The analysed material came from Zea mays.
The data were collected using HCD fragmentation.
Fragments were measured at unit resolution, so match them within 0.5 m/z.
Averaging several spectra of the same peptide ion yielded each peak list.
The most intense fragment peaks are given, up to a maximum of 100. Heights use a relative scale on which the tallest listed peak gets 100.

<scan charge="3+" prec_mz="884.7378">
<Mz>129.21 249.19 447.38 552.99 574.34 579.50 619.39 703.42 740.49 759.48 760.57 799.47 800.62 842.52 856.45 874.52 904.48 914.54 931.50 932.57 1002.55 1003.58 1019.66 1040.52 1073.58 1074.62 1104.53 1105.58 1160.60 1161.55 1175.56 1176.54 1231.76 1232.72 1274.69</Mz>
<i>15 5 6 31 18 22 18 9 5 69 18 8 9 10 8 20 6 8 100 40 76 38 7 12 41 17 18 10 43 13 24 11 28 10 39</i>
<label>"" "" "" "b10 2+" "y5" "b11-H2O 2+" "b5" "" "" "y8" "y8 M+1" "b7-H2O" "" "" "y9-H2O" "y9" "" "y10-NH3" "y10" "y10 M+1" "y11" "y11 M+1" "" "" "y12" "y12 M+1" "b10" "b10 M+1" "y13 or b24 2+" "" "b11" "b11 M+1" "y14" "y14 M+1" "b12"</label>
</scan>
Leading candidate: EAM[+15.9949]RDPTTADAVM[+15.9949]ASAAGDGGAQLASR 0.99
Modifications: oxidation on M3 and oxidation on M13
Elemental formula: C104H174N34O43S2
Calculated monoisotopic mass: 2651.1915 Da
Explained intensity: 88%
Bond coverage: 11 of 26
Residues whose order the peaks leave open: E1-D5, P6-D10, A14-S15, G20-A22, Q23-R27